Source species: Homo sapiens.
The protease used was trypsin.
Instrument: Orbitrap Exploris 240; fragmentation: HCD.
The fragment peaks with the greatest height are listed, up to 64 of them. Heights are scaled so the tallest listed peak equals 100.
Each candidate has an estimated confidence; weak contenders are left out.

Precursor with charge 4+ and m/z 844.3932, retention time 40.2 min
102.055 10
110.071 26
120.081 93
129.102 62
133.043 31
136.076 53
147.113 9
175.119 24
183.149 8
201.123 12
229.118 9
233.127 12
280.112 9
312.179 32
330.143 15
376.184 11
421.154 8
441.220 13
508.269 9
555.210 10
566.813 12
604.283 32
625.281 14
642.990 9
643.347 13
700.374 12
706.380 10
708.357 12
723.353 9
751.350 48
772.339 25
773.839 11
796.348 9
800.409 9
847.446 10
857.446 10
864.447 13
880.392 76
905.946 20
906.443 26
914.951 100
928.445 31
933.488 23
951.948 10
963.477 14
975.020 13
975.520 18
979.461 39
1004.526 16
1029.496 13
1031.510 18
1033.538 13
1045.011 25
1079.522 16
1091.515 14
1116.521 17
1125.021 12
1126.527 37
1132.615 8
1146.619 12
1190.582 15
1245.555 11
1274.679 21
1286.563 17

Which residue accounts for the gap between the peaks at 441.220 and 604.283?
The observed gap, 163.063, agrees with the residue mass of tyrosine (Y), 163.063.

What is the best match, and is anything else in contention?
1. RVNSSVGFSVLQHTSNDPYC[+57.0215]FVEFYEHR - secure

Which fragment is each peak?
175.119 is y(1)+; 312.179 is y(2)+; 441.220 is y(3)+; 604.283 is y(4)+; 751.350 is y(5)+; 376.184 is y(5)++; 880.392 is y(6)+; 979.461 is y(7)+; 1126.527 is y(8)+; 1286.563 is y(9)+; 773.839 is y(11)++; 643.347 is b(6)+; 700.374 is b(7)+; 847.446 is b(8)+; 1033.538 is b(10)+; 1146.619 is b(11)+; 1274.679 is b(12)+; 706.380 is b(13)++; 800.409 is b(15)++; 857.446 is b(16)++; 914.951 is b(17)++; 963.477 is b(18)++; 1045.011 is b(19)++; 1125.021 is b(20)++; 120.081 is b(2)-NH3++; 508.269 is b(10)-H2O++; 905.946 is b(17)-H2O++; 906.443 is b(17)-NH3++; 1116.521 is b(20)-NH3++; 201.123 is internal VE-CO; 229.118 is internal VE; 421.154 is internal PYC[+57.0215]; 102.055 is imm. E; 110.071 is imm. H; 133.043 is imm. C(cam); 136.076 is imm. Y